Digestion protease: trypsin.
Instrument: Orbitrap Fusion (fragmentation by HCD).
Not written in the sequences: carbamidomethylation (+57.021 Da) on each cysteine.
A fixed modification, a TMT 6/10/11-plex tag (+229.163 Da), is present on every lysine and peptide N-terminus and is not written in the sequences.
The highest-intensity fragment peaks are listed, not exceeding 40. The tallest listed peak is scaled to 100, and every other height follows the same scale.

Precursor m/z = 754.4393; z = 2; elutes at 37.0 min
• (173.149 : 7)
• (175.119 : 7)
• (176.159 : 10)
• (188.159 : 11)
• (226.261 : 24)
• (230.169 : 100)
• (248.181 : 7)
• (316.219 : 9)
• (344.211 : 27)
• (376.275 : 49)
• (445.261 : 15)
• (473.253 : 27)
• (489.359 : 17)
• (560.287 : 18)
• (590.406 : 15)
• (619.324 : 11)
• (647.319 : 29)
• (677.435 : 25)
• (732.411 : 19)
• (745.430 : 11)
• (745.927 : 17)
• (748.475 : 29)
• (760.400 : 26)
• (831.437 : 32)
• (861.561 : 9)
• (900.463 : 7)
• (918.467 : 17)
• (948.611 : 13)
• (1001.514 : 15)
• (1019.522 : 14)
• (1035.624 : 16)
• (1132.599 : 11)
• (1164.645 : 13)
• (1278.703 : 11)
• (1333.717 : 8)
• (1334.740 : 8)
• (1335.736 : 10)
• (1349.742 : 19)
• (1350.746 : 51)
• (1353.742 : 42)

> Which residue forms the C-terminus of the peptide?
Lysine, symbol K.

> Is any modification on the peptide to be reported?
No modification to report.

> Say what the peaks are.
230.169  cleaved tag
376.275  y(1)
831.437  b(6)
647.319  b(4)
748.475  y(5)
473.253  b(2)
344.211  b(1)
760.400  b(5)
677.435  y(4)
732.411  a(5)
560.287  b(3)
745.927  precursor-NH3++
918.467  b(7)
489.359  y(2)
1035.624  y(8)
445.261  a(2)
590.406  y(3)
1001.514  b(8)-H2O
1019.522  b(8)
1164.645  y(9)
745.430  precursor-H2O++
1132.599  b(9)
619.324  a(4)
316.219  a(1)
861.561  y(6)
900.463  b(7)-H2O

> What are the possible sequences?
NESSLASTLK
Probability correct: 99%

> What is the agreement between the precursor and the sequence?
That is an error of -1.2 ppm, since the calculated m/z is 754.4402.

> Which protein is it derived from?
Vacuolar ATPase assembly integral membrane protein VMA21 (VMA21, Q3ZAQ7), residues 19 to 28.